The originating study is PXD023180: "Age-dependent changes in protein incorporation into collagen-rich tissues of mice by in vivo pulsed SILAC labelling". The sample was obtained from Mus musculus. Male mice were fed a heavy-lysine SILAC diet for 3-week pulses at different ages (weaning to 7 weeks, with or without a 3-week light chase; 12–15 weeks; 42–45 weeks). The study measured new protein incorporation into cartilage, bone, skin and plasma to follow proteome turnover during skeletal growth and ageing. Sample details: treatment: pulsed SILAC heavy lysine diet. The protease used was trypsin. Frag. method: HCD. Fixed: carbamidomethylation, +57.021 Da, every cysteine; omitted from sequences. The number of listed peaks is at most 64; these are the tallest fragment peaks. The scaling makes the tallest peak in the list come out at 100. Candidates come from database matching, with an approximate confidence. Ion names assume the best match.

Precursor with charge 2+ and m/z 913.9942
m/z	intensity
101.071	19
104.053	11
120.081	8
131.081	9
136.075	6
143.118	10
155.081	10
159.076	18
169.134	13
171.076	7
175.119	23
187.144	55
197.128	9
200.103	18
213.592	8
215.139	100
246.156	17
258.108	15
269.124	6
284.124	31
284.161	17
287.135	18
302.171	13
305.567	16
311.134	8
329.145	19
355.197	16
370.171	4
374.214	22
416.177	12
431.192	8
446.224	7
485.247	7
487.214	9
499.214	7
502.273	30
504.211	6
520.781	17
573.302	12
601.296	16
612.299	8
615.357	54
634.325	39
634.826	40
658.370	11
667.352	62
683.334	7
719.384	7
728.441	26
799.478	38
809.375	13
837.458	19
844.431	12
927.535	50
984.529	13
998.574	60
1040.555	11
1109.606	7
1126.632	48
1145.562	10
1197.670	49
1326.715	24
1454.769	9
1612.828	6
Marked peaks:
| m/z | ion |
|---|---|
| 175.119 | y1 |
| 246.156 | y2 |
| 374.214 | y3 |
| 502.273 | y4 |
| 615.357 | y5 |
| 728.441 | y6 |
| 799.478 | y7 |
| 927.535 | y8 |
| 998.574 | y9 |
| 1126.632 | y10 |
| 1197.670 | y11 |
| 1326.715 | y12 |
| 1454.769 | y13 |
| 1612.828 | y15 |
| 215.139 | b2 |
| 302.171 | b3 |
| 485.247 | y4-NH3 |
| 1109.606 | y10-NH3 |
| 197.128 | b2-H2O |
| 284.161 | b3-H2O |
| 355.197 | b4-H2O |
| 612.299 | b6-H2O |
| 683.334 | b7-H2O |
| 187.144 | a2 |
| 131.081 | internal-SA-CO |
| 159.076 | internal-SA |
| 200.103 | internal-AQ |
| 258.108 | internal-QE |
| 269.124 | internal-SAQ-H2O |
| 287.135 | internal-SAQ |
| 311.134 | internal-AQE-H2O |
| 329.145 | internal-AQE |
| 416.177 | internal-SAQE |
| 101.071 | Q immonium |
Interpretation: TISAQEAQAQAILQQAR, very strong
Elemental formula: C76H131N25O27; Explained intensity: 65%; Backbone bonds with an ion: 15 of 16; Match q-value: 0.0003; Source protein: Collagen alpha-1(XI) chain (Col11a1, Q61245); Position in protein: 506-522; Protein's organism: Mus musculus; Cleavage: one end was not made by the enzyme